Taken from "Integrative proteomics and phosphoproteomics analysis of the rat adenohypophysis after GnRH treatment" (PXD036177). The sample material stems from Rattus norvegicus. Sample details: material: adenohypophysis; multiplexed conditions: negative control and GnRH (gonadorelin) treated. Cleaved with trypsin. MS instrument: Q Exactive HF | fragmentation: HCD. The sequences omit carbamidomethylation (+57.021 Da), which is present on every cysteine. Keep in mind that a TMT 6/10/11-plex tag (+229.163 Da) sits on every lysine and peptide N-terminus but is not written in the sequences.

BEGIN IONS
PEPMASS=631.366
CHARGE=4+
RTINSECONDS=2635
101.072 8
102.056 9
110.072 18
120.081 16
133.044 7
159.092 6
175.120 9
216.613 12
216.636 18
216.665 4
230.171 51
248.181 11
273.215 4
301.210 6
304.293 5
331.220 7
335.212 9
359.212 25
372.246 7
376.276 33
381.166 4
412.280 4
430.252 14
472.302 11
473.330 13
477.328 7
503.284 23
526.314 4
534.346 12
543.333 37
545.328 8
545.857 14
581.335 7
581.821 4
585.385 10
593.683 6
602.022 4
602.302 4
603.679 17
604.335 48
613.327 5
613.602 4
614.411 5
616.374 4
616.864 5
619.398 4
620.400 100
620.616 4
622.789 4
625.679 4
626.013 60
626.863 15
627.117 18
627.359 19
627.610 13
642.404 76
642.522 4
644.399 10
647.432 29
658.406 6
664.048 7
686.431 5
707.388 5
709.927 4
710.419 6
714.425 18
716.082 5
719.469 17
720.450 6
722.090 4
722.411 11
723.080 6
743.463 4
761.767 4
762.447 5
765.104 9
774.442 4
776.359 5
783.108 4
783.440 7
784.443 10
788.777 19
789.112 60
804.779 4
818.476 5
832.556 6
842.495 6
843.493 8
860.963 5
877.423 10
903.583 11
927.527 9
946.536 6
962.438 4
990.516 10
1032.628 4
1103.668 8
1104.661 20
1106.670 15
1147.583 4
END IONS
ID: no reliable match